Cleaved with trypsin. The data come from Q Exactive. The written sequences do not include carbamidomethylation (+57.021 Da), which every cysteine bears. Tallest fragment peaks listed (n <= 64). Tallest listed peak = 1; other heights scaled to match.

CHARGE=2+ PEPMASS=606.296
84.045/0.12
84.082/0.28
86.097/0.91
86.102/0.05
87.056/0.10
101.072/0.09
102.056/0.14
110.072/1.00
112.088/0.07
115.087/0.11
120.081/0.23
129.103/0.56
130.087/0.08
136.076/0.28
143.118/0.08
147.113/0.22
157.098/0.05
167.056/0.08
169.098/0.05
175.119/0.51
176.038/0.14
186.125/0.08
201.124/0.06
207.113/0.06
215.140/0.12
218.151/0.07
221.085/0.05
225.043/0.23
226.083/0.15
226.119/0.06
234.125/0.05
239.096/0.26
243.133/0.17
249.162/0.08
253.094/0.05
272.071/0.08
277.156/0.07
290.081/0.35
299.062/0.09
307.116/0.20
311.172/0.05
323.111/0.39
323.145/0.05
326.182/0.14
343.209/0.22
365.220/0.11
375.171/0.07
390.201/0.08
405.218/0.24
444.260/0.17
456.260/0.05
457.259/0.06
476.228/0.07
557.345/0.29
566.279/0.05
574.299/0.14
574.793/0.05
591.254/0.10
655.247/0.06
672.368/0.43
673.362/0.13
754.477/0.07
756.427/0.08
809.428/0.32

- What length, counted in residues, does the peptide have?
  The peptide is 10 residues long.

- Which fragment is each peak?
  86.097: imm(L/I)
87.056: imm(N)
110.072: imm(H)
112.088: imm(R-17)
169.098: int PA
175.119: y1
176.038: b1
215.140: int LT
226.083: b2-64
253.094: int HD
272.071: b2-18
290.081: b2
326.182: y3-17
343.209: y3
375.171: a3
405.218: y7^2
444.260: y4
476.228: b4-64
557.345: y5
574.299: p-64^2
591.254: b5-64
655.247: b5
672.368: y6
809.428: y7

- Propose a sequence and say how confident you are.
    (fo)-M(ox)NLHDLTPAR (confidence 90%)